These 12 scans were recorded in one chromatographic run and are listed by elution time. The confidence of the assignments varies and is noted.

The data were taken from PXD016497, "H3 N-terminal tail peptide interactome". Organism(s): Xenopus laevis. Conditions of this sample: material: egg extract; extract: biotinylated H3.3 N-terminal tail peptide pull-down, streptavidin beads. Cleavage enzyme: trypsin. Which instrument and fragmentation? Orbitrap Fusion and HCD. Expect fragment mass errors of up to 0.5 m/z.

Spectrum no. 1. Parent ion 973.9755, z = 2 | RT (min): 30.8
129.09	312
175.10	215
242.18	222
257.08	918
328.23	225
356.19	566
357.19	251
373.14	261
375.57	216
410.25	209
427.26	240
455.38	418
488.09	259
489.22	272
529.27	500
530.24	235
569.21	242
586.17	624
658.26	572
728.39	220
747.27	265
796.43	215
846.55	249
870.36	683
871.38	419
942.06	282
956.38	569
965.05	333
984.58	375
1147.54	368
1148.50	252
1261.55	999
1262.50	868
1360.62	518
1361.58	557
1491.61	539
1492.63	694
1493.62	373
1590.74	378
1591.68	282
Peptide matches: {"AGQVVMVNYNPDEPKER with an M+1 precursor": 0.95}
Annotation: 129.09 (b2), 175.10 (y1), 257.08 (b3), 328.23 (a4), 356.19 (b4), 427.26 (a5), 455.38 (b5), 529.27 (y4), 530.24 (y4 M+1), 569.21 (b6-17), 586.17 (b6), 658.26 (y5), 870.36 (y7), 871.38 (y7 M+1), 984.58 (y8), 1147.54 (y9), 1148.50 (y9 M+1), 1261.55 (y10), 1262.50 (y10 M+1), 1360.62 (y11), 1491.61 (y12), 1590.74 (y13), 1591.68 (y13 M+1)

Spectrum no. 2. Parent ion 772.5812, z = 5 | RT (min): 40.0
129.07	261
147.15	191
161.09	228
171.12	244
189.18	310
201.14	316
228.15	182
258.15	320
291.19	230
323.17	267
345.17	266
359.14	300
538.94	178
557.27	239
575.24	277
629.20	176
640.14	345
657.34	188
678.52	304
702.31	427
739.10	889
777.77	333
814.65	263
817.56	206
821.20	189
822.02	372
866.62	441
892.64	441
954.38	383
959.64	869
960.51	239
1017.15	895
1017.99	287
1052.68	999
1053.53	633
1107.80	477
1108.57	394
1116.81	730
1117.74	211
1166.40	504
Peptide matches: {"TSSTPTPPQSTVGSAEVQAN[Deamidated]GESVHHVTVVVRPDDGSK": 0.85}
Annotation: 129.07 (y1-18), 147.15 (y1), 161.09 (a2), 171.12 (b2-18), 189.18 (b2), 258.15 (b3-18), 291.19 (y3), 359.14 (b4-18), 557.27 (b6-18), 575.24 (b6), 678.52 (y19^3+), 702.31 (y20^3+), 777.77 (y22^3+), 866.62 (y16^2+), 892.64 (y26^3+), 959.64 (y18^2+ or y28^3+), 1017.15 (y19^2+), 1052.68 (y20^2+), 1116.81 (y21^2+), 1166.40 (y22^2+)

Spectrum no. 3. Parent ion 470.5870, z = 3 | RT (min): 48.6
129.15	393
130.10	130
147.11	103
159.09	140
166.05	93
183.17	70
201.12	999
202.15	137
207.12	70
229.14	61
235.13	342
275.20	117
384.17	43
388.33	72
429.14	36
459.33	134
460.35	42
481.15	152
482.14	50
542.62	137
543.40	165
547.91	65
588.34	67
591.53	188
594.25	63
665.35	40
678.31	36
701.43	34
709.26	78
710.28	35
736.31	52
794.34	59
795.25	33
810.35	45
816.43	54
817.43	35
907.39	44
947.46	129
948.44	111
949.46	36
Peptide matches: {"DLPHMDIEALKK": 0.99}
Annotation: 129.15 (y1-18), 147.11 (y1), 201.12 (a2), 229.14 (b2), 275.20 (y2), 388.33 (y3), 459.33 (y4), 460.35 (y4 M+1), 542.62 (y9^2+), 588.34 (y5), 591.53 (y10^2+), 594.25 (b5), 701.43 (y6), 709.26 (b6), 710.28 (b6 M+1), 816.43 (y7), 817.43 (y7 M+1), 947.46 (y8)

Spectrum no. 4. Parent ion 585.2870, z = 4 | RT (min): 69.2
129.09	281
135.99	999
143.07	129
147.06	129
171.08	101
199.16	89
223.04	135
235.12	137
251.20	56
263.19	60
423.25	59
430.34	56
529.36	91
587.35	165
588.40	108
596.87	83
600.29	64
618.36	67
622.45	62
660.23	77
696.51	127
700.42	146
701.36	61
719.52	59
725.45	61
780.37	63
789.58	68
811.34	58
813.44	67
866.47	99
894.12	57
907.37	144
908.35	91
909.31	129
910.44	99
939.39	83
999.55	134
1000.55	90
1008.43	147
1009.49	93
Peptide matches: {"YSGNEAHDVEKVVEDIEYLK with an M+1 precursor": 0.99}
Annotation: 129.09 (y1-18), 135.99 (imm Y), 147.06 (y1), 223.04 (a2), 251.20 (b2), 423.25 (y3), 618.36 (y10^2+), 696.51 (y18^3+), 780.37 (y6), 894.12 (y15^2+), 909.31 (y7), 1008.43 (y8), 1009.49 (y8 M+1)

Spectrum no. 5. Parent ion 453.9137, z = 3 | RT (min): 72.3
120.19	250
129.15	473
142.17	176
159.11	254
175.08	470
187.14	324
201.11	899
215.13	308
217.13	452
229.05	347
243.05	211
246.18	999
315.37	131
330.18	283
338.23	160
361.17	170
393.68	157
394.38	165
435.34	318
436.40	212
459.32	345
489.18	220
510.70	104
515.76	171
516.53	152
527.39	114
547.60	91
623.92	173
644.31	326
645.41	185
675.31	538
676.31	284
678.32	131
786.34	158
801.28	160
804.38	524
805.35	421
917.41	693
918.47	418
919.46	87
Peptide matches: {"ITDILEWKDAR": 0.99}
Annotation: 159.11 (imm W), 175.08 (y1), 187.14 (a2), 215.13 (b2), 246.18 (y2), 330.18 (b3), 338.23 (y5^2+), 361.17 (y3), 393.68 (y6-18^2+), 459.32 (y7^2+), 489.18 (y4), 515.76 (y8^2+), 623.92 (y10^2+), 675.31 (y5), 676.31 (y5 M+1), 786.34 (y6-18), 804.38 (y6), 917.41 (y7), 918.47 (y7 M+1)

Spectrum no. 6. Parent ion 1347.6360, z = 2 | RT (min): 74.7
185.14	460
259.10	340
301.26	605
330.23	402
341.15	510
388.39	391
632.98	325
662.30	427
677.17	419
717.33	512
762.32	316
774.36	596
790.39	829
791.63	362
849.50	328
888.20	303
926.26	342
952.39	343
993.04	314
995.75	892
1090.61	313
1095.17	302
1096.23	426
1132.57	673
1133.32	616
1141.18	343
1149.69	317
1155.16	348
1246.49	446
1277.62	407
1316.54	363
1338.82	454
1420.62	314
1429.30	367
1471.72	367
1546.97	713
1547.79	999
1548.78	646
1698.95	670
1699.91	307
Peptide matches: {"ALAEEFEIQDGPDEN[Deamidated]GEMFLRPGK with an M+1 precursor": 0.55, "ALAEEFEIQDGPDENGEMFLRPGK with an M+2 precursor": 0.30}
Either deamidation, or the instrument picked a heavier isotope.
Annotation (top candidate): 185.14 (b2), 301.26 (y3), 717.33 (y6), 774.36 (y14^2+), 790.39 (b7), 952.39 (y17^2+), 1090.61 (y19^2+), 1149.69 (y10), 1155.16 (y20^2+), 1547.79 (y14), 1548.78 (y14 M+1)

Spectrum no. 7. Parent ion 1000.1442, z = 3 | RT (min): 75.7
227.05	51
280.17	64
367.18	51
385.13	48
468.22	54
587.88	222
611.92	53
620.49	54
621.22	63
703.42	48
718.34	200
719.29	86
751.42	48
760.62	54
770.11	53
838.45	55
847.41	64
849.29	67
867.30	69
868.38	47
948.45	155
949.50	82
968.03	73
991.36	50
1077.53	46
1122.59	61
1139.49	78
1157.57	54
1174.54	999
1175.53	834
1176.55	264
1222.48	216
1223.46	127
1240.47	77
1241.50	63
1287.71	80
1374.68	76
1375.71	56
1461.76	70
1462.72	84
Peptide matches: {"RNS[Phospho]QTSLGSQTPSLSSLPETEPLTTMR": 0.55, "RNSQT[Phospho]SLGSQTPSLSSLPETEPLTTMR": 0.30, "RNSQTS[Phospho]LGSQTPSLSSLPETEPLTTMR": 0.10}
Too few site-determining ions to place the modification firmly.
Annotation (top candidate): 385.13 (b7-98^2+), 468.22 (b4-98), 587.88 (y10^2+), 620.49 (b12-98^2+), 621.22 (y5), 718.34 (y6), 719.29 (y6 M+1), 847.41 (y7), 849.29 (b7-18), 867.30 (b7), 868.38 (b7 M+1), 948.45 (y8), 949.50 (y8 M+1), 1077.53 (y9), 1139.49 (b10), 1174.54 (y10), 1175.53 (y10 M+1), 1222.48 (b11-18), 1240.47 (b11), 1241.50 (b11 M+1), 1374.68 (y12), 1375.71 (y12 M+1), 1461.76 (y13)

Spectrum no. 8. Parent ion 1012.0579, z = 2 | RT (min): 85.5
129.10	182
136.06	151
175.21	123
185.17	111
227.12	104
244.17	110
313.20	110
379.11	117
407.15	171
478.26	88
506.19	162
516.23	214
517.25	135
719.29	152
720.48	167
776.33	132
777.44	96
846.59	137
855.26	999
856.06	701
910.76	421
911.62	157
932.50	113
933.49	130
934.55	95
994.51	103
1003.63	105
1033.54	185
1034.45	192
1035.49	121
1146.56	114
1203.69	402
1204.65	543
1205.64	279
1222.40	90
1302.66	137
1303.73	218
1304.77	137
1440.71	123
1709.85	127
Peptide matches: {"LAQPGDHVGITGVFLPMLR with an M+2 precursor": 0.99}
Annotation: 175.21 (y1), 185.17 (b2), 313.20 (b3), 516.23 (y4), 719.29 (b7), 720.48 (y13^2+), 776.33 (y6), 855.26 (y16^2+), 932.50 (y8), 1033.54 (y9), 1146.56 (b12 or y10), 1203.69 (y11), 1302.66 (y12)

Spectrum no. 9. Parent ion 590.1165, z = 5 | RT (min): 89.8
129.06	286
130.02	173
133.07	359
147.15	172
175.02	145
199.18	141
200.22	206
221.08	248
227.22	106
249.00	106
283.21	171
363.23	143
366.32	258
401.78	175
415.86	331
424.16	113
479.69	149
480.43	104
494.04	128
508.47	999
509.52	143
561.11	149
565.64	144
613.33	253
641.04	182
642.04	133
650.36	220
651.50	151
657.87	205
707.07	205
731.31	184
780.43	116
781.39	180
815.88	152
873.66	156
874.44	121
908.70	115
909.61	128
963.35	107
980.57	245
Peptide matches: {"HRPIGIGVQGLADAFILMRYPFESEK with an M+2 precursor": 0.99}
Annotation: 129.06 (y1-18), 147.15 (y1), 363.23 (y3 or a3), 366.32 (b7^2+), 415.86 (b8^2+), 479.69 (b9^2+), 508.47 (b10^2+), 561.11 (b5), 650.36 (y10^2+), 657.87 (b13^2+), 707.07 (y11^2+), 731.31 (b7), 780.43 (y12^2+), 815.88 (y13^2+), 873.66 (y14^2+)

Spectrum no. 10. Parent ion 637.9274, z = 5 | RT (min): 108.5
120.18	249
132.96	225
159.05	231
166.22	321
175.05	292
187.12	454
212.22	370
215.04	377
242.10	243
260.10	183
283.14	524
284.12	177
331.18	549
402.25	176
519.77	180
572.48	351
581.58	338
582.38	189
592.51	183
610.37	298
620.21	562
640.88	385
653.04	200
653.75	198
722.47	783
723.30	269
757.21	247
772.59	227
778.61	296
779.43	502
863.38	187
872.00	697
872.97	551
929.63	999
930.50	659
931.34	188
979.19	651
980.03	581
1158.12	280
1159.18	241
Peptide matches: {"ITIPNAFLGSDVVDWLYHHVEGFQDRR with an M+1 precursor": 0.99}
Annotation: 120.18 (imm F), 159.05 (imm W), 166.22 (y2^2+), 175.05 (y1), 187.12 (a2), 215.04 (b2), 331.18 (y2), 572.48 (y9^2+), 581.58 (y13^3+), 610.37 (b6), 620.21 (y14^3+), 640.88 (y10^2+), 653.04 (y15^3+), 757.21 (b7), 772.59 (y19^3+), 778.61 (y6 or y12^2+), 872.00 (y13^2+), 929.63 (y14^2+), 979.19 (y15^2+), 1158.12 (y19^2+)

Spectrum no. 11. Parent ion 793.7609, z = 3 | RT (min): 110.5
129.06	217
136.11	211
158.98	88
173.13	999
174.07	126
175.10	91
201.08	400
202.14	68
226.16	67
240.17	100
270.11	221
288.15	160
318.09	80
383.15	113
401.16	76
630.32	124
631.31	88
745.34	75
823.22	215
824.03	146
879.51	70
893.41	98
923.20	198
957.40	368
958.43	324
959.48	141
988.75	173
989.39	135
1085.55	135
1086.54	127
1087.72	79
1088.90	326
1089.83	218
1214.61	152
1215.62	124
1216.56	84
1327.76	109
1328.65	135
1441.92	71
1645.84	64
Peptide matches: {"SISLMSIGFLLEKPDDAVVWR with an M+3 precursor": 0.99}
Annotation: 158.98 (imm W), 173.13 (a2), 175.10 (y1), 201.08 (b2), 270.11 (b3-18), 288.15 (b3), 383.15 (b4-18), 401.16 (b4), 630.32 (y5), 745.34 (y6), 823.22 (y14^2+), 879.51 (y15^2+), 923.20 (y16^2+), 957.40 (y8), 988.75 (y17^2+), 1085.55 (y9), 1088.90 (y19^2+), 1214.61 (y10), 1215.62 (y10 M+1), 1327.76 (y11)

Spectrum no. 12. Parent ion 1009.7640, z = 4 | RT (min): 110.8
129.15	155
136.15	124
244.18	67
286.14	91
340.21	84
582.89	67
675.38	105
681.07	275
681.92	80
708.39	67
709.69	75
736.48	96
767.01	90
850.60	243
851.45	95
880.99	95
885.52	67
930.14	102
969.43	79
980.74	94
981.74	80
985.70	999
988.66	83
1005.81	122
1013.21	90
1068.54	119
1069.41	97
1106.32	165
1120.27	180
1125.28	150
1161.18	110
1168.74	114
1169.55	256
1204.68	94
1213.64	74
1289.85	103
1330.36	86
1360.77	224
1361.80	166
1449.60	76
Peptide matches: {"GLDISHISQRLES[Phospho]LSAATTFEPLEPVKDTDIQGFLK": 0.35, "GLDISHISQRLESLS[Phospho]AATTFEPLEPVKDTDIQGFLK": 0.25, "GLDISHIS[Phospho]QRLESLSAATTFEPLEPVKDTDIQGFLK": 0.10, "GLDIS[Phospho]HISQRLESLSAATTFEPLEPVKDTDIQGFLK": 0.05}
Too few site-determining ions to place the modification firmly.
Annotation (top candidate): 129.15 (y1-18), 286.14 (b3), 582.89 (y10^2+), 675.38 (b12^2+), 681.07 (y12^2+), 708.39 (a7), 709.69 (b13-98^2+), 736.48 (b7), 850.60 (y15^2+), 880.99 (b17-98^2+), 885.52 (b16-18^2+), 930.14 (b17^2+), 980.74 (b18^2+), 985.70 (parent-98^4+), 988.66 (y17^2+), 1068.54 (y29-98^3+), 1120.27 (b21-98^2+), 1125.28 (y20^2+), 1168.74 (b22-98^2+), 1169.55 (b21^2+), 1213.64 (y32^3+), 1289.85 (b24-98^2+), 1360.77 (y12), 1361.80 (y12 M+1)